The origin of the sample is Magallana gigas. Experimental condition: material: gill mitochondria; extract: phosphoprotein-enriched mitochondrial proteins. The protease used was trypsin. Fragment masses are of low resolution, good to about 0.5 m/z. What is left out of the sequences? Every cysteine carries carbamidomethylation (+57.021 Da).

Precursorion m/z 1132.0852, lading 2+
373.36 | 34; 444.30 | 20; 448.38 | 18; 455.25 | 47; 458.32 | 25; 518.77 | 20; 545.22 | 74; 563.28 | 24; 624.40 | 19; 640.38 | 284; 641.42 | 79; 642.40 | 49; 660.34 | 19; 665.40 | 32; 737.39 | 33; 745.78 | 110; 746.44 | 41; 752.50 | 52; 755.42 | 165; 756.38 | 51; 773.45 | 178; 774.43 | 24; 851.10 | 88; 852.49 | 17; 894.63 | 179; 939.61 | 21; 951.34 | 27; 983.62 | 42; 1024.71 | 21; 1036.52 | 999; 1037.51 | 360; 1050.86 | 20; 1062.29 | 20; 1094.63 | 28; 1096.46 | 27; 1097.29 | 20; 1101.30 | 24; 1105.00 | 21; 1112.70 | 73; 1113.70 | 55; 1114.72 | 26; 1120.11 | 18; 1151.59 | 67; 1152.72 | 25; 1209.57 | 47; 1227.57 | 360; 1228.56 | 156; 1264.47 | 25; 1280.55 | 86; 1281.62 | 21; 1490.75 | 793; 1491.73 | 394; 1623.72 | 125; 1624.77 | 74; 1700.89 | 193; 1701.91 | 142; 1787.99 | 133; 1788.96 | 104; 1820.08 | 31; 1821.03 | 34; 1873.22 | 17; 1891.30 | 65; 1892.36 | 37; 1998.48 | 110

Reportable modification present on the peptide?
No, nothing to report.

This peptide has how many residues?
22 residues in total.

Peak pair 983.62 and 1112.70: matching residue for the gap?
That is a gap of 129.08, so it matches glutamate (E) (residue mass 129.04).

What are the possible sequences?
GGTFISPIPLEDPPSDPVAPTR - 99%

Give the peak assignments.
1036.52 [y10], 1490.75 [y14], 1491.73 [y14 isotope], 1227.57 [b12], 1037.51 [y10 isotope], 640.38 [y6], 1700.89 [y16], 894.63 [y17^2+], 773.45 [b8], 755.42 [y7 or b8-18], 1228.56 [b12 isotope], 1701.91 [y16 isotope], 1787.99 [y17], 1623.72 [b16], 745.78 [y14^2+], 1788.96 [y17 isotope], 851.10 [y16^2+], 1280.55 [y12], 641.42 [y6 isotope], 1624.77 [b16 isotope], 545.22 [b6-18], 1112.70 [b11], 1151.59 [y11], 1113.70 [b11 isotope], 1209.57 [b12-18], 983.62 [b10], 373.36 [y3], 1821.03 [b18 isotope], 737.39 [y7-18], 1820.08 [b18], 1094.63 [b11-18], 458.32 [b5-18], 1152.72 [y11 isotope], 563.28 [b6], 774.43 [b8 isotope], 1024.71 [y19^2+], 1281.62 [y12 isotope], 939.61 [y9], 444.30 [y4], 660.34 [b7], 852.49 [b9-18]

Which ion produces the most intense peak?
For m/z 1036.52, the assignment is y10: the last 10 residues (PPSDPVAPTR), charge 1+.

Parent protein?
protein-glutamine gamma-glutamyltransferase (CGI_10009854, K1QKI2), residues 896 to 917 (not unique: other genes encoding it, 2).

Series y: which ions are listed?
y3, y4, y6, y9, y10, y11, y12, y14, y16, y17 and y19.

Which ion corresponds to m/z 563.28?
m/z 563.28 is assigned as b6, that is, the first 6 residues (GGTFIS), charge 1+.